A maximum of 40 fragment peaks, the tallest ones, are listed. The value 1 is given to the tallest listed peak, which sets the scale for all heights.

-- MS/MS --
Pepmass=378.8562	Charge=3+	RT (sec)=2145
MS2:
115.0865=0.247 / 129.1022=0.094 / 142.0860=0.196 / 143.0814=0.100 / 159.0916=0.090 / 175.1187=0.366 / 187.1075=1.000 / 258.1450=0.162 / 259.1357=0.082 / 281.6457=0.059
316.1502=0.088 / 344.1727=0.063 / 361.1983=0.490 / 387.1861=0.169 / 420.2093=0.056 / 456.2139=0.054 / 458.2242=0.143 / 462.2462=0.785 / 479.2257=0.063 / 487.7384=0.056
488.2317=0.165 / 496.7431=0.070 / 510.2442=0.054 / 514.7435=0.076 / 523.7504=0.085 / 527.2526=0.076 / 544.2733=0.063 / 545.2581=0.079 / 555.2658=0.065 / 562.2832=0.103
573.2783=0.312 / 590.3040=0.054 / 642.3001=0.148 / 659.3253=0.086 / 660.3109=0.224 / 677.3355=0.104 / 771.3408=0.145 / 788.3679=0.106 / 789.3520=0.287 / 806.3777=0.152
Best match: AAK[Carboxymethyl]ESQTWR, more likely than not
Neutral mass: 1133.547 Da
Peak assignments:
175.1187 y1 +R
361.1983 y2 +W
462.2462 y3 +T
590.3040 y4 +Q
677.3355 y5 +S
806.3777 y6 +E
496.7431 y7++ +K[Carboxymethyl]
143.0814 b2 +AA
458.2242 b4 +K[Carboxymethyl]E
545.2581 b5 +S
344.1727 y2-NH3
573.2783 y4-NH3
659.3253 y5-H2O
660.3109 y5-NH3
788.3679 y6-H2O
789.3520 y6-NH3
487.7384 y7-H2O++
488.2317 y7-NH3++
523.7504 y8-NH3++
115.0865 a2
258.1450 int. AK[Carboxymethyl]
316.1502 int. K[Carboxymethyl]E
387.1861 int. AK[Carboxymethyl]E
159.0916 imm W

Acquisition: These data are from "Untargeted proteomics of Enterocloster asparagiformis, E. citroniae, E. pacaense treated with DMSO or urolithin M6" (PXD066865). Sample details: material: cell lysate; treatment: vehicle (DMSO); time: 4 h. The digesting enzyme was trypsin. Note that the instrument was Orbitrap Fusion.